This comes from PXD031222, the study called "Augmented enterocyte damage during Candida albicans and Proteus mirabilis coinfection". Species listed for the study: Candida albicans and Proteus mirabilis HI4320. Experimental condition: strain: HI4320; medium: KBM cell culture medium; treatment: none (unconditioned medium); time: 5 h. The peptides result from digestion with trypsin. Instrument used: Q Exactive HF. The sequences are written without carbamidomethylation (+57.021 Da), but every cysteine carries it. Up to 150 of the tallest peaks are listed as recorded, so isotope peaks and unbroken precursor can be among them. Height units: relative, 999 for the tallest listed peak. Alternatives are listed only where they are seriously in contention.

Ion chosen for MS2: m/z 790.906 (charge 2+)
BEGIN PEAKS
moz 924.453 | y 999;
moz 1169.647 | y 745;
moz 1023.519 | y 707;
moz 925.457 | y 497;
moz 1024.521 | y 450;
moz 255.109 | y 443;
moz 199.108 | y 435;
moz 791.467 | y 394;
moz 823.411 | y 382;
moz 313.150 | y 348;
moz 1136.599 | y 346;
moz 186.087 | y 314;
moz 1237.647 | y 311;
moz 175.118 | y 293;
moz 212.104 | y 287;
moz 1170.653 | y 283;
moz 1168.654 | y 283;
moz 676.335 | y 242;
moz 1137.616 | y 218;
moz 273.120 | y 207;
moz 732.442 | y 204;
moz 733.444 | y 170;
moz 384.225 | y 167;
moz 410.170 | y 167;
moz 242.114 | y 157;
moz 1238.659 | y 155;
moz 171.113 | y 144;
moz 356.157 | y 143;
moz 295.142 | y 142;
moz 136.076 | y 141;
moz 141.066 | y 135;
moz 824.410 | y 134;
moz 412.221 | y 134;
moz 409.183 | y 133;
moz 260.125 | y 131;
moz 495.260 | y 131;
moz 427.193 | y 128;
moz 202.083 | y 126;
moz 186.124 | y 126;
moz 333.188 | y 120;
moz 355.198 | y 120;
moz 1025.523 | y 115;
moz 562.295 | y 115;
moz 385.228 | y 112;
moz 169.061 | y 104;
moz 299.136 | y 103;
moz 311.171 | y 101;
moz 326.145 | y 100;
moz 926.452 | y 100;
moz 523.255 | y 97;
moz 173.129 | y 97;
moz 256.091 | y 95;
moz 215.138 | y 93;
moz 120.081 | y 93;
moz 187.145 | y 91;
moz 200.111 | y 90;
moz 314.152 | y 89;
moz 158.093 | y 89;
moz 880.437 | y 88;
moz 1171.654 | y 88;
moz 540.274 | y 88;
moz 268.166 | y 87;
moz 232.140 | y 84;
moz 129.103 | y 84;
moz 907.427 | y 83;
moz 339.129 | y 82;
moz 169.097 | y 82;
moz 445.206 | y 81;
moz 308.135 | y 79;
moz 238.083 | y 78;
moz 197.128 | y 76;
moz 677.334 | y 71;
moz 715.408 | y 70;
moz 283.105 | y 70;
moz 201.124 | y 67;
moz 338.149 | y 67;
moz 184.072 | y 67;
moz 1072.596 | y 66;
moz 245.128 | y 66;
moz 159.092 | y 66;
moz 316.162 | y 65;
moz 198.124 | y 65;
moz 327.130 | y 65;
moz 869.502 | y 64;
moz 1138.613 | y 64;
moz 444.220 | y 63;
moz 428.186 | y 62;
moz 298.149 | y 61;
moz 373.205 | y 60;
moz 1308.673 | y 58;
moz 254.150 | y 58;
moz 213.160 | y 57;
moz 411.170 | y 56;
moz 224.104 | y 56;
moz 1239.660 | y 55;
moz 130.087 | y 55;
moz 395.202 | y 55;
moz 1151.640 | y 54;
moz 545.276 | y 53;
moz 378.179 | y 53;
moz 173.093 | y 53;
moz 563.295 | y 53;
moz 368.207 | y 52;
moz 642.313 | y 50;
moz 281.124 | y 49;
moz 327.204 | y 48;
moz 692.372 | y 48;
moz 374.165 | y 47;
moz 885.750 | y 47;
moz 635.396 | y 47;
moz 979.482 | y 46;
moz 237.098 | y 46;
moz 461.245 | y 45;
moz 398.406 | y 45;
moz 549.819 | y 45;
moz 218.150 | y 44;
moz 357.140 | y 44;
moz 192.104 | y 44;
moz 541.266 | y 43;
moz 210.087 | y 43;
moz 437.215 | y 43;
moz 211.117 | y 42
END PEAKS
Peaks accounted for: 175.118 is y1, 232.140 is y2, 333.188 is y3, 461.245 is y4, 562.295 is y5, 676.335 is y6, 823.411 is y7, 924.453 is y8, 1023.519 is y9, 1136.599 is y10, 1237.647 is y11, 1308.673 is y12, 186.087 is b2, 273.120 is b3, 445.206 is b5, 316.162 is y3-NH3, 444.220 is y4-NH3, 907.427 is y8-NH3, 169.061 is b2-NH3, 255.109 is b3-H2O, 256.091 is b3-NH3, 326.145 is b4-H2O, 327.130 is b4-NH3, 427.193 is b5-H2O, 540.274 is b6-H2O, 541.266 is b6-NH3, 158.093 is a2, 245.128 is a3, 173.093 is int AT, 173.129 is int VT-CO, 184.072 is int NS-H2O, 187.145 is int TL-CO, 197.128 is int TL-H2O, 201.124 is int VT, 202.083 is int NS, 213.160 is int LV, 215.138 is int TL, 242.114 is int SAT-H2O, 260.125 is int SAT, 373.205 is int SATL, 374.165 is int NSAT, 120.081 is imm F, 563.295 is y5 iso1, 677.334 is y6 iso1, 824.410 is y7 iso1, 925.457 is y8 iso1, 926.452 is y8 iso2, 1024.521 is y9 iso1, 1025.523 is y9 iso2, 1238.659 is y11 iso1, 1239.660 is y11 iso2
Top hit: ANSATLVTFNTQTGR
Conf.: very high, 99%
Mods: none
Calculated monoisotopic mass: 1579.7954 Da
Matched intensity: 51%
Backbone bonds with an ion: 13 of 14
From protein: Fimbrial usher protein (PMI0534, B4EV66)
Position in protein: 743-757
Observed mass: 1579.797 Da
Stretches of unproven order: A1-N2
Likely interfering peptide: TPNVPTTHPFIVTR [z=2] - 199.108 is b2, 313.150 is b3, 412.221 is b4, 732.442 is y6, 869.502 is y7, 1168.654 is y10